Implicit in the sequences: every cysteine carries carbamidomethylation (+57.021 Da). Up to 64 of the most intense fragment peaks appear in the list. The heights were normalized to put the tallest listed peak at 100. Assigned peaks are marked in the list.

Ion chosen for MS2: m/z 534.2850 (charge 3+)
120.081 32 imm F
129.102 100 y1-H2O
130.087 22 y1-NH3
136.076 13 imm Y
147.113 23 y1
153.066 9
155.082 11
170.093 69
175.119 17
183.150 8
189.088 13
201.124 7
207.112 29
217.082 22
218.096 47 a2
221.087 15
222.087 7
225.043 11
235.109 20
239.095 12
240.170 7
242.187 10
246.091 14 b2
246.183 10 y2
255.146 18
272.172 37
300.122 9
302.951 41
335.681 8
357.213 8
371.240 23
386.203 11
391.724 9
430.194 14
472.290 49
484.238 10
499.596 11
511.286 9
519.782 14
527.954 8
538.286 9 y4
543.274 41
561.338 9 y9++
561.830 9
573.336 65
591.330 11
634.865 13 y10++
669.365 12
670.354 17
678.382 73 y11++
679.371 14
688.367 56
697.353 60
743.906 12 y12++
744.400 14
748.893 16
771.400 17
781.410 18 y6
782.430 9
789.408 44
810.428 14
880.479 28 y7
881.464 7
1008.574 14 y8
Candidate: NMSFLKVDKEYVK
Match probability: 99%
Runners-up: none
Modified residues: none
Molecular formula: C73H117N17O21S
Precursor error: +0.1 ppm
Explained intensity: 32%
Backbone bonds with an ion: 10 of 12
Protein match: Sphingosine-1-phosphate lyase 1 (SGPL1, O95470)
Location: 102-114
Taxon: Homo sapiens
Neutral mass: 1599.833 Da
Stretches of unproven order: D8-K9, E10-Y11

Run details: Source organism: Homo sapiens. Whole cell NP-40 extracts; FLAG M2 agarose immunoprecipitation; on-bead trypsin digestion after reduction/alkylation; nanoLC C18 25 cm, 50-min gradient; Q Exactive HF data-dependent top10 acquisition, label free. Conditions of this sample: strain: HEK293; material: cells; extract: FLAG immunoprecipitation. The sample was digested using trypsin. MS instrument: Q Exactive HF | fragmentation: HCD.